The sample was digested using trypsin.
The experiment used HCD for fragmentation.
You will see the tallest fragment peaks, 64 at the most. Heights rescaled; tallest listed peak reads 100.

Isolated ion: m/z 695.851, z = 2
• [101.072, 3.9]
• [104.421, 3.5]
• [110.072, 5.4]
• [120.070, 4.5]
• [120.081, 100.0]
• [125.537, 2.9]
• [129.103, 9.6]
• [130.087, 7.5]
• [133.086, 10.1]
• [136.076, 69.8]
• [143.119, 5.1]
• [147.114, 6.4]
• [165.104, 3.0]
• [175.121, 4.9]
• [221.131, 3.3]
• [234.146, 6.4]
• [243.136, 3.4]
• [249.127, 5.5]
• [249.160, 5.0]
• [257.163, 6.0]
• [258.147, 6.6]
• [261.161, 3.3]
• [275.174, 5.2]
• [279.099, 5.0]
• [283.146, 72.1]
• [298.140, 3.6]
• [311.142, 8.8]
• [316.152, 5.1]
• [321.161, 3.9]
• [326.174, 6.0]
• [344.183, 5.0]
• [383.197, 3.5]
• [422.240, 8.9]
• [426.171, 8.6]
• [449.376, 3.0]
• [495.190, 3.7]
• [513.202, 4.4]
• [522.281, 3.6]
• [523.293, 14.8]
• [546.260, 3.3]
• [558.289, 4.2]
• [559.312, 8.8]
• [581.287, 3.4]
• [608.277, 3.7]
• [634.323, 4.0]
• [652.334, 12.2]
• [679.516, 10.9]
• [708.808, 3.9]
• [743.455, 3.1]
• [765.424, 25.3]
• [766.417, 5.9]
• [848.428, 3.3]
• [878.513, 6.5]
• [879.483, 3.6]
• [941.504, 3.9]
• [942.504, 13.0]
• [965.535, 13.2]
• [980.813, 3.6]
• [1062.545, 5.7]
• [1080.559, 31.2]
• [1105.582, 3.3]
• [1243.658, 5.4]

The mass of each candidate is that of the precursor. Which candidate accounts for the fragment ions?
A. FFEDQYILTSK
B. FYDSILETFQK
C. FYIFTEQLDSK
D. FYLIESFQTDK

Final answer: B, FYDSILETFQK. Counting the matched b and y ions gives 2 for A, 12 for B, 4 for C and 3 for D.

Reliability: near certain, 99%
Marked peaks: 120.081 F immonium; 283.146 a2; 136.076 Y immonium; 1080.559 y9; 765.424 y6; 523.293 y4; 965.535 y8; 652.334 y5; 129.103 y1-18; 422.240 y3; 311.142 b2; 426.171 b3; 130.087 y1-17; 258.147 y2-17; 878.513 y7; 147.114 y1; 326.174 LET-18 internal; 257.163 y2-18; 1062.545 y9-18; 249.127 TF internal; 275.174 y2; 316.152 DSI internal; 279.099 YD internal; 344.183 LET internal; 513.202 b4; 634.323 y5-18; 101.072 Q immonium; 608.277 b5-18; 495.190 b4-18; 298.140 DSI-18 internal; 243.136 LE internal; 221.131 TF-28 internal